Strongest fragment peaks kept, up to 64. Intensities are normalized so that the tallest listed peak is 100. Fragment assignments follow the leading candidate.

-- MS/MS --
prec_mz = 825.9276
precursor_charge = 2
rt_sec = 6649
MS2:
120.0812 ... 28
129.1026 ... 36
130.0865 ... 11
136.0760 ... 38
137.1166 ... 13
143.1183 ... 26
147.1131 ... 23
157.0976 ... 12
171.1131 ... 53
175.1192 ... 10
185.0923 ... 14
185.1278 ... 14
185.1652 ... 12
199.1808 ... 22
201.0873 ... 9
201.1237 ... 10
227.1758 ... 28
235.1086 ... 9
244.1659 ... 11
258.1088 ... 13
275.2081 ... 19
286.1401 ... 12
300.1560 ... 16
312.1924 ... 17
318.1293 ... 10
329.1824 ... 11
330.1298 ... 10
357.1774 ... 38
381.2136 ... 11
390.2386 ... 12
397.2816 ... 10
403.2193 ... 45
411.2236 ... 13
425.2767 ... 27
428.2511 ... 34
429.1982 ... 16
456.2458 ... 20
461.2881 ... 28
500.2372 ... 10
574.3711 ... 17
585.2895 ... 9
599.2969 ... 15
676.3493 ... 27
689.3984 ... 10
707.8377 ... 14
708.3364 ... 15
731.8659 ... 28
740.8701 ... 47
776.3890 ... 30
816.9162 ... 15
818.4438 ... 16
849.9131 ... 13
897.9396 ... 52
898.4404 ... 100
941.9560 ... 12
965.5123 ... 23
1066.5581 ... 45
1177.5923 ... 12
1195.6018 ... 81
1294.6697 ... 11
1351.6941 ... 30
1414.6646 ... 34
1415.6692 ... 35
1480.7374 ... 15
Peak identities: 147.1131: y1, 275.2081: y2, 461.2881: y3, 574.3711: y4, 689.3984: y5, 818.4438: y6, 965.5123: y7, 1066.5581: y8, 1195.6018: y9, 1294.6697: y10, 1351.6941: y11, 676.3493: y11²⁺, 1480.7374: y12, 740.8701: y12²⁺, 776.3890: y13²⁺, 171.1131: b2, 300.1560: b3, 357.1774: b4, 456.2458: b5, 585.2895: b6, 129.1026: y1-H2O, 130.0865: y1-NH3, 1177.5923: y9-H2O, 731.8659: y12-H2O²⁺, 143.1183: a2, 329.1824: a4, 428.2511: a5, 816.9162: precursor-H2O²⁺, 157.0976: int. GV, 201.0873: int. AE, 258.1088: int. AEG, 286.1401: int. EGV, 120.0812: F immonium
Proposed sequence: VAEGVETFEDIWKK
Conf.: 0.99
Close rivals: n/a
PTMs: none | Elemental formula: C76H115N17O24 | Calculated monoisotopic mass: 1649.8301 Da | Error: +6.4 ppm | Intensity explained: 55% | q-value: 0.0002 | From protein: CCR4-NOT transcription complex subunit 3 (Not3, Q7K126) | Residues: 18-31 | Organism: Drosophila melanogaster

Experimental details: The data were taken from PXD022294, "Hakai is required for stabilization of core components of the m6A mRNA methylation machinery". Species sampled: Drosophila melanogaster. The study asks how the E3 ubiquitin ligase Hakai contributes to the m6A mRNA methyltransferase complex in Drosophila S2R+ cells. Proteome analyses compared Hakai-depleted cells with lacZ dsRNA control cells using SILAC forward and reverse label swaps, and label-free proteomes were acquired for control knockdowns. Sample details: strain: S2R+; material: cells; silac mix: Hakai knockdown (heavy) vs lacZ control knockdown (light), forward. The peptides come from proteins digested with trypsin. Acquisition details: instrument Q Exactive Plus, fragmentation HCD.